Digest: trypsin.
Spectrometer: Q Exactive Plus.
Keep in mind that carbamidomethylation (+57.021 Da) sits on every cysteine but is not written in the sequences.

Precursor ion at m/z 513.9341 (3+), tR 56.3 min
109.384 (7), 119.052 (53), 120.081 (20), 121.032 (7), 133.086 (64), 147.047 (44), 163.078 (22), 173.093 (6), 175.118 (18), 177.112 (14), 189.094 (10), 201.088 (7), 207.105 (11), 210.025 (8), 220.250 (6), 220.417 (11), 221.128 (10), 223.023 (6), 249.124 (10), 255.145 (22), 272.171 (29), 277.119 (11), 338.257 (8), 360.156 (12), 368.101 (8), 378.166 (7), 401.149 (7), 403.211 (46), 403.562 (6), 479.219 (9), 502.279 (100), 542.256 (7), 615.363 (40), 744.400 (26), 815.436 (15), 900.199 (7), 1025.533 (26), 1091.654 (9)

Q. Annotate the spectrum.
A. y1+ = 175.118; y2+ = 272.171; y3+ = 403.211; y4+ = 502.279; y5+ = 615.363; y6+ = 744.400; y7+ = 815.436; b2+ = 249.124; y2-NH3+ = 255.145; y9-H2O+ = 1025.533; a2+ = 221.128; int. AE-CO = 173.093; int. AE = 201.088; int. FE = 277.119; int. TFE-H2O = 360.156; int. TFE = 378.166; immonium F = 120.081

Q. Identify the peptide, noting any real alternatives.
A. FTTFEVAELVMPR
Confidence: very strong